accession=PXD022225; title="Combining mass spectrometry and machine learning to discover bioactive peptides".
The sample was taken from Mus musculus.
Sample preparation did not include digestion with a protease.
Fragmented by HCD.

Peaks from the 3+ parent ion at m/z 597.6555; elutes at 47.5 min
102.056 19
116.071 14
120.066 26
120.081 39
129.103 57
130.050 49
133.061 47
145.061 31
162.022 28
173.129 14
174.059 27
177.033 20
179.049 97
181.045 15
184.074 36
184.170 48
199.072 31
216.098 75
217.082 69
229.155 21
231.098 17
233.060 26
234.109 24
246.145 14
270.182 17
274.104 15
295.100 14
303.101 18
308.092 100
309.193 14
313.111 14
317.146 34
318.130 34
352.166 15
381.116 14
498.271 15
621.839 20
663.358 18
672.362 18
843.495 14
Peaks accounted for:
- 102.056: y1-H2O
- 120.066: y1
- 216.098: y2-H2O
- 217.082: y2-NH3
- 234.109: y2
- 274.104: int(GDT)
- 317.146: y3-H2O
- 318.130: y3-NH3
- 621.839: b12 2+
- 663.358: b13-H2O 2+
- 672.362: b13 2+
- 843.495: b8
Candidate: KGIKSVTELNGDTITNT
Conf.: 90%
Mods: none
Monoisotopic mass: 1789.9422 Da
Precursor mass error: +1.4 ppm
Matched intensity: 30%
Backbone bonds with an ion: 5 of 16
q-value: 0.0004
From protein: Fatty acid-binding protein, liver (Fabp1, P12710)
Residues: 96-112
Organism: Mus musculus
Precursor neutral mass: 1789.945 Da
Order not shown by the fragments: K1-E8, L9-D12, I14-T15